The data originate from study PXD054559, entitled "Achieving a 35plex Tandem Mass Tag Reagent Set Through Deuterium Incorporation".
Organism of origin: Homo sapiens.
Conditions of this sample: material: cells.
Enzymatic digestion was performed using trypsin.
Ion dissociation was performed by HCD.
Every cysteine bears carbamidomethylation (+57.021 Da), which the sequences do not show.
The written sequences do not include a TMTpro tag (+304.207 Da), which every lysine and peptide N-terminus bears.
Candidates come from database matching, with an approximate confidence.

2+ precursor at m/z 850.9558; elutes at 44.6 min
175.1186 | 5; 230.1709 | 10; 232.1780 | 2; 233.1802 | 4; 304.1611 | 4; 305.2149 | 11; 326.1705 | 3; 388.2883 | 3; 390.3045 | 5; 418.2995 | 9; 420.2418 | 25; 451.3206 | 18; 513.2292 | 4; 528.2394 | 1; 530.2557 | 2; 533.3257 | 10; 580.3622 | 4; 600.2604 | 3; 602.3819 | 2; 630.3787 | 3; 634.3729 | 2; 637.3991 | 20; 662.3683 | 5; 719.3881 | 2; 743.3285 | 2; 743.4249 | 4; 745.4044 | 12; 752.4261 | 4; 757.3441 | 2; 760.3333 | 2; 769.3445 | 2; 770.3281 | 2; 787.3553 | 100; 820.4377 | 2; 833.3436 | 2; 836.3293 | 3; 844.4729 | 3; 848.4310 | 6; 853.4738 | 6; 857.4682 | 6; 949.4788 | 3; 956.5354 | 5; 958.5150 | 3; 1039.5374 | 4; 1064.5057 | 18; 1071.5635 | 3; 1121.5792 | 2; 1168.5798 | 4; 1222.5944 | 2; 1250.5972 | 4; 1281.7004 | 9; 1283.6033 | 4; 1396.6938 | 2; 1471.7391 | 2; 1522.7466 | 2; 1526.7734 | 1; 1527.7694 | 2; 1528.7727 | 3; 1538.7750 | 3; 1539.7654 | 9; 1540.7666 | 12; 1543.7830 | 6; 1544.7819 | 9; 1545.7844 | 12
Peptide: IDEGETDWK
Est. probability: 99%
Mods: only the fixed ones; Chemical formula: C63[13C]14H119N13[15N]4O25; Monoisotopic mass: 1699.8914 Da; Error: +3.3 ppm; Explained intensity: 31%; Neutral mass: 1699.897 Da
Annotated peaks: y1 at 451.3206, y2 at 637.3991, y3 at 752.4261, y4 at 853.4738, y6 at 1039.5374, y7 at 1168.5798, y8 at 1283.6033, b1 at 418.2995, b2 at 533.3257, b3 at 662.3683, b4 at 719.3881, b5 at 848.4310, b6 at 949.4788, b7 at 1064.5057, b8 at 1250.5972, a1 at 390.3045, a3 at 634.3729, a5 at 820.4377, a8 at 1222.5944, intact tag at 305.2149